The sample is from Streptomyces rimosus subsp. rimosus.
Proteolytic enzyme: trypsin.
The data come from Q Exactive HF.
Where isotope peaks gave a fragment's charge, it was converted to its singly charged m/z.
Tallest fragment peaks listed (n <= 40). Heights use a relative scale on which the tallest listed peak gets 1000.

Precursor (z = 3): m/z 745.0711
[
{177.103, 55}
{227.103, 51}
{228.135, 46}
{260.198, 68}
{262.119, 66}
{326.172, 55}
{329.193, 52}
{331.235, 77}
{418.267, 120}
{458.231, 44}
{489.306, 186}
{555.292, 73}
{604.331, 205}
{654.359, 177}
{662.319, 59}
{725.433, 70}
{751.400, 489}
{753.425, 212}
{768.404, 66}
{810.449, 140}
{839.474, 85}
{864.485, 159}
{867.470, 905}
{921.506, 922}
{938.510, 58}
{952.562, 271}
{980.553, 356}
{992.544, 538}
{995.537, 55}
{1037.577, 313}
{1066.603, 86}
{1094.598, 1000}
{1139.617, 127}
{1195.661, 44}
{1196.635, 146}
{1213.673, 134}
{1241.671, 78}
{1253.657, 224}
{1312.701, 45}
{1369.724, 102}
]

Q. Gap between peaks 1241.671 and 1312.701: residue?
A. Gap of 71.030 observed, consistent with residue mass 71.037 for alanine (A).

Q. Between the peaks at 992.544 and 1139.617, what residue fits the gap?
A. For a gap of 147.073, the match is phenylalanine (F), with residue mass 147.068.

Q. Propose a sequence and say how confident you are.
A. ATRPEVVGGLGGFAGLFDASALK 99%

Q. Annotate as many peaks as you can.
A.
* 227.10 = int. PE
* 228.14 = int. GGL
* 260.20 = y(2)
* 262.12 = int. GGF
* 326.17 = int. PEV
* 329.19 = b(3)
* 331.24 = y(3)
* 418.27 = y(4)
* 489.31 = y(5)
* 555.29 = b(5)
* 604.33 = y(6)
* 654.36 = b(6)
* 725.43 = a(7)
* 751.40 = y(7)
* 753.43 = b(7)
* 810.45 = b(8)
* 839.47 = a(9)
* 864.49 = y(8)
* 867.47 = b(9)
* 921.51 = y(9)
* 952.56 = a(10)
* 980.55 = b(10)
* 992.54 = y(10)
* 1037.58 = b(11)
* 1066.60 = a(12)
* 1094.60 = b(12)
* 1139.62 = y(11)
* 1196.64 = y(12)
* 1213.67 = a(13)
* 1241.67 = b(13)
* 1253.66 = y(13)
* 1312.70 = b(14)
* 1369.72 = b(15)

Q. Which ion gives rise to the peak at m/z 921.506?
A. m/z 921.506 represents y(9), namely the last 9 residues (GLFDASALK), charge 1+.